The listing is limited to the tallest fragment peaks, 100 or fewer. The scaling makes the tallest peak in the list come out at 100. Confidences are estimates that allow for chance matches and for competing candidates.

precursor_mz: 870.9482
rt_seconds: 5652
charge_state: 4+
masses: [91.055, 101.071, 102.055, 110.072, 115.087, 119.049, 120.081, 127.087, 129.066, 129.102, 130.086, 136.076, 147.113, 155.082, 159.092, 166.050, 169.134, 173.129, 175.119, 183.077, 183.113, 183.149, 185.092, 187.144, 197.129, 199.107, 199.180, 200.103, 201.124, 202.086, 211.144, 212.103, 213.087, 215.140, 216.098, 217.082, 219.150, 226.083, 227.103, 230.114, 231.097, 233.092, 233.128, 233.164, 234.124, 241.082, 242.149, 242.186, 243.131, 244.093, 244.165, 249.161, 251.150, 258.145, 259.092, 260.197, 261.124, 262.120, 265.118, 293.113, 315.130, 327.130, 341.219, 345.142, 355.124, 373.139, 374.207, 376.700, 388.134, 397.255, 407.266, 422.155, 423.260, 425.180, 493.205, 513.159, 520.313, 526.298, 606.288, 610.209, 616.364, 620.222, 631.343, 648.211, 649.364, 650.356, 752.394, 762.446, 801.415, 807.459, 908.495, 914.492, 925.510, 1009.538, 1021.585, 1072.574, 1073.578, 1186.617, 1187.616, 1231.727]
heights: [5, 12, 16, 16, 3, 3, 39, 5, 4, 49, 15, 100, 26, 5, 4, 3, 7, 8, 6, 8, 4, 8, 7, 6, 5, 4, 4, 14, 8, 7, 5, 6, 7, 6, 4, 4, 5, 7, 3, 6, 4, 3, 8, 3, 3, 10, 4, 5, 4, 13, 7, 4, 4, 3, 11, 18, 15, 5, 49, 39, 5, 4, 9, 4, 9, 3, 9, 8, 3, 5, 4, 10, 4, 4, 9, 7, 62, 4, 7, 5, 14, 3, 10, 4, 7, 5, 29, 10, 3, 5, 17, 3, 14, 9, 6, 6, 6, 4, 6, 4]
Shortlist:
1) NLKHQILPKEQWTKYEEENFYLEPYLK: 90%
Mods: none | Elemental formula: C164H242N38O46 | Share of listed intensity explained: 46% | Cleavages seen: 9 of 26 | Protein match: Cytochrome b-c1 complex subunit 7 (UQCRB, P14927) | Protein positions: 70-96 | Protein's organism: Homo sapiens | Neutral mass: 3479.764 Da | Order taken from the database: N1-E18
Annotated peaks: y1 +K = 147.113; y2 +L = 260.197; y3 +Y = 423.260; y4 +P = 520.313; y5 +E = 649.364; y6 +L = 762.446; y7 +Y = 925.510; y8 +F = 1072.574; y9 +N = 1186.617; y1-H2O = 129.102; y1-NH3 = 130.086; y2-H2O = 242.186; y5-H2O = 631.343; int EEN-H2O = 355.124; int EEN = 373.139; int PYL = 374.207; int EEE = 388.134; int YEE = 422.155; int NFY = 425.180; immonium Q = 101.071; immonium E = 102.055; immonium H = 110.072; immonium F = 120.081; immonium Y = 136.076; immonium W = 159.092; y8 iso1 = 1073.578; y9 iso1 = 1187.616

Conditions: Derived from Homo sapiens. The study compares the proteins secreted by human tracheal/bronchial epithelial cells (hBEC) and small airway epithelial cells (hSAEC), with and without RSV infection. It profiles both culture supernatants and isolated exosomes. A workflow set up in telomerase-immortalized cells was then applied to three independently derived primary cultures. Fragmentation method: HCD.